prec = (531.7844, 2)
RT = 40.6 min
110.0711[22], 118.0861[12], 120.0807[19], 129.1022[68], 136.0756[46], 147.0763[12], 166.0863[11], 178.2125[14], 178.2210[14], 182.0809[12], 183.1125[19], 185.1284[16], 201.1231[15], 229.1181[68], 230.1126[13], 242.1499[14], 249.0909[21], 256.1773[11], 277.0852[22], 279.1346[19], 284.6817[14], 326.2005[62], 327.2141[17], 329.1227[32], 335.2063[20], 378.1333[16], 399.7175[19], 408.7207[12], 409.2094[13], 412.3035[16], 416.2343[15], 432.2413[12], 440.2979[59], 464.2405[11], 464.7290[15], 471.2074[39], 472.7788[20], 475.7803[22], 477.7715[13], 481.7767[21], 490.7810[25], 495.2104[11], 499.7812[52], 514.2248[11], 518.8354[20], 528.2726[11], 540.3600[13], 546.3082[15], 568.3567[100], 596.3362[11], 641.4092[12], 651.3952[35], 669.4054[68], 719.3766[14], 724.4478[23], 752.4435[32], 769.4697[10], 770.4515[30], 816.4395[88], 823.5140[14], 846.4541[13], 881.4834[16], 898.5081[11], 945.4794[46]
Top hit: RVAIQTM[+15.9949]EV [very high]
PTMs: oxidation on M7 | Formula: C44H79N13O15S | Precursor mass error: +0.3 ppm | From protein: Ubiquitin carboxyl-terminal hydrolase 24 (USP24, Q9UPU5) | Species: Homo sapiens | Order taken from the database: R1-V2
Peaks accounted for: y1 118.0861 | internal AI 185.1284 | y2-H2O 229.1181 | internal QT 230.1126 | internal IQ 242.1499 | internal TM[+15.9949] 249.0909 | b2 256.1773 | internal M[+15.9949]E 277.0852 | b5++ 284.6817 | b6-H2O++ 326.2005 | b3 327.2141 | b6++ 335.2063 | internal TM[+15.9949]E 378.1333 | b7-H2O++ 399.7175 | b7++ 408.7207 | a4 412.3035 | b4 440.2979 | b8-H2O++ 464.2405 | b8-NH3++ 464.7290 | y4 495.2104 | precursor-CH4SO++ 499.7812 | a5 540.3600 | b5 568.3567 | a6 641.4092 | b6-H2O 651.3952 | b6 669.4054 | b7-CH4SO 752.4435 | b7 816.4395 | b8-CH4SO 881.4834 | b8 945.4794

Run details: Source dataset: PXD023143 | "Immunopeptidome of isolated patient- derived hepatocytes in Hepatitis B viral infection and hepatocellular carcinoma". Source species: Homo sapiens. Sample conditions: extract: HLA-I bound peptides (immunoprecipitation). Protease treatment was omitted before the peptides were measured. Precursors were fragmented using HCD; instrument: Orbitrap Fusion Lumos.